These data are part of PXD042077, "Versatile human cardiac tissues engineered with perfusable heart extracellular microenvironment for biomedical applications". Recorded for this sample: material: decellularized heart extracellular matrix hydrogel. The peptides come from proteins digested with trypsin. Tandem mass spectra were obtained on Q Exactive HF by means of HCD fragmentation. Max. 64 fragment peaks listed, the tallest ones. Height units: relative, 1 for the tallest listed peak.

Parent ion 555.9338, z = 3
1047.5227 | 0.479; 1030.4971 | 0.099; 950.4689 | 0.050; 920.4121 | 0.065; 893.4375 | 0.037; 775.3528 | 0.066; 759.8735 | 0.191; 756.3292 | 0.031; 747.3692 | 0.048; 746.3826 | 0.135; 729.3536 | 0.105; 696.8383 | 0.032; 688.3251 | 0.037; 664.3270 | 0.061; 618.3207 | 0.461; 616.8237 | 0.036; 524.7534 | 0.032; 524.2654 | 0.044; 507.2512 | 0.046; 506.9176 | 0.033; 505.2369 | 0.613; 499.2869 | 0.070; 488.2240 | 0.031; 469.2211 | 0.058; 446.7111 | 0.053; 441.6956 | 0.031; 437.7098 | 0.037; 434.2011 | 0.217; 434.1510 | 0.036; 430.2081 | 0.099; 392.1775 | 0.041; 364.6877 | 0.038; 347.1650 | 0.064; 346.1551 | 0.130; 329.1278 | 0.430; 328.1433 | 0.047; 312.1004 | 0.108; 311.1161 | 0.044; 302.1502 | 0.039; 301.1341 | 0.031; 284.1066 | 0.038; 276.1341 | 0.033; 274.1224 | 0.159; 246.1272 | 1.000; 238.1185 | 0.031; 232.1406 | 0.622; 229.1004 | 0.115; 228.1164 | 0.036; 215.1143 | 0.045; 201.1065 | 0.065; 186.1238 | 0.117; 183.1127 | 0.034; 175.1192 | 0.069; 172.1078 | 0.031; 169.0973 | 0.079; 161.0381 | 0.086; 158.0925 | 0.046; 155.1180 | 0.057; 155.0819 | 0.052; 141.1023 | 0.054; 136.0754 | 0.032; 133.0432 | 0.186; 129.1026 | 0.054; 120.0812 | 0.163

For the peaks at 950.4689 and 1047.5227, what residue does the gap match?
The gap is 97.0538, which matches proline (P), residue mass 97.0528.

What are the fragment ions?
175.1192 -> y1 +R; 232.1406 -> y2 +G; 347.1650 -> y3 +D; 434.2011 -> y4 +S; 505.2369 -> y5 +A; 618.3207 -> y6 +L; 746.3826 -> y7 +Q; 950.4689 -> y9 +GF; 1047.5227 -> y10 +P; 524.2654 -> y10++; 616.8237 -> y11++ +K(cam); 696.8383 -> y12++ +C(cam); 274.1224 -> b2 +C(cam)I; 434.1510 -> b3 +C(cam); 920.4121 -> b7; 158.0925 -> y1-NH3; 215.1143 -> y2-NH3; 729.3536 -> y7-NH3; 364.6877 -> y7-H2O++; 1030.4971 -> y10-NH3; 688.3251 -> y12-NH3++; 301.1341 -> b4-H2O++; 133.0432 -> a1; 246.1272 -> a2; 155.0819 -> int PG; 276.1341 -> int FQ; 302.1502 -> int PGF; 346.1551 -> int C(cam)K(cam); 430.2081 -> int PGFQ; 120.0812 -> F immonium

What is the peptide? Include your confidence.
* C(cam)IC(cam)K(cam)PGFQLASDGR 0.90

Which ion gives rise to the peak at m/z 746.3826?
mz=746.3826; ion=y7; description=the last 7 residues (QLASDGR), charge 1+

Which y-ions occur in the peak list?
y1, y2, y3, y4, y5, y6, y7, y9, y10, y11 and y12.